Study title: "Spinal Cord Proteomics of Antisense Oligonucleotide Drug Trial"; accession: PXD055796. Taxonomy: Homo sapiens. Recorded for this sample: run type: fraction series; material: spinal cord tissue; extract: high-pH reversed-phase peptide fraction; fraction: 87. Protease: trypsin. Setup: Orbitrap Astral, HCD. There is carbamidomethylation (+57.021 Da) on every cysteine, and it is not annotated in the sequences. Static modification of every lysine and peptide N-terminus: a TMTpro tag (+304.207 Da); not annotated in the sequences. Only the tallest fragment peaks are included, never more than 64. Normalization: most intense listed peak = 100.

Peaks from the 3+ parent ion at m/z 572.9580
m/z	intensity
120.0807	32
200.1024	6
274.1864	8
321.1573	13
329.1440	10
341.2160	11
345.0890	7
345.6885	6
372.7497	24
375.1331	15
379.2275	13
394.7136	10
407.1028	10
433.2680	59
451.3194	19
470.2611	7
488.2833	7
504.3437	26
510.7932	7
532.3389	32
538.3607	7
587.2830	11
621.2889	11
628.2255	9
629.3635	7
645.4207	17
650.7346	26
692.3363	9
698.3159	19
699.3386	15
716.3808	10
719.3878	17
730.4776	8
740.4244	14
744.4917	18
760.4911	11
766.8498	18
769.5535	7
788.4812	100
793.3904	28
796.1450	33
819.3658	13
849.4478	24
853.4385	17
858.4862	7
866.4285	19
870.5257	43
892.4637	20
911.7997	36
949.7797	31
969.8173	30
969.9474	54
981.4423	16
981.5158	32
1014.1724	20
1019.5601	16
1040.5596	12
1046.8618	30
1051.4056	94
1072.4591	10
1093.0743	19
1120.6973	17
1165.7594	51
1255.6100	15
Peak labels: {"698.3159": "y6", "1072.4591": "y9 +VCD", "433.2680": "b2 +GA", "532.3389": "b3 +V", "645.4207": "b4 +L", "744.4917": "b5 +V", "1019.5601": "b7 +CD", "504.3437": "a3", "120.0807": "immonium F"}
Peptide call: GAVLVCDMSSNFL
P(correct): 60%
Other contenders: something else, probability 40%
Neutral mass: 1715.852 Da